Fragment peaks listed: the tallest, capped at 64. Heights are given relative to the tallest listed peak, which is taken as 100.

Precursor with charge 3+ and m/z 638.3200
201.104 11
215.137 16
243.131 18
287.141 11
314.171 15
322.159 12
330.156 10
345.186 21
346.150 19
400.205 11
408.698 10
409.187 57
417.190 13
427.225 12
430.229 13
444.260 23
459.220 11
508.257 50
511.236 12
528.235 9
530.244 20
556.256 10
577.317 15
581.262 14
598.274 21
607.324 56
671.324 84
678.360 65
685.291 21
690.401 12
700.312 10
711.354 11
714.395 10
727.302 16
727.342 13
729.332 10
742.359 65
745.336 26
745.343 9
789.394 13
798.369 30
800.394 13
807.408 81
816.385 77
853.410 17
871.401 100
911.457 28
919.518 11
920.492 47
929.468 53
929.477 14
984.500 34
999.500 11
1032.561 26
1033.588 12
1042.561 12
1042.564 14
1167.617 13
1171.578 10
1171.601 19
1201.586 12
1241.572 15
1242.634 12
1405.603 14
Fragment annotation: 314.17 IEA internal, 322.16 y2, 409.19 y3, 444.26 y4-CH4SO, 459.22 b4, 508.26 y4, 530.24 b5, 607.32 y5-CH4SO, 671.32 y5, 678.36 y6-CH4SO, 727.34 b7-H2O, 742.36 y6, 745.34 b7, 798.37 b8-H2O, 807.41 y7-CH4SO, 816.39 b8, 871.40 y7, 911.46 b9-H2O, 920.49 y8-CH4SO, 929.47 b9, 984.50 y8, 1042.56 b10, 1171.58 b11, 1242.63 b12
Possible sequences:
  LSEEASQALIEAYVSM[Oxidation]R - confident
PTMs: oxidation on M16
Monoisotopic mass: 1911.9248 Da
Precursor error: +7.0 ppm
Share of listed intensity explained: 64%
Bond coverage: 11 of 16
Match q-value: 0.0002
Organism: Xenopus laevis
Order not shown by the fragments: L1-E4, S6-Q7, M16-R17

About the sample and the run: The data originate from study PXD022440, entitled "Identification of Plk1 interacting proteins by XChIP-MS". Taxonomy: Xenopus laevis. Sample conditions: material: chromatin immunoprecipitate from sperm nuclei replicated in egg extract; extract: formaldehyde cross-linked chromatin immunoprecipitation, in-gel tryptic digest. Digestion of the proteins employed trypsin. For these measurements the instrument was TripleTOF 4600.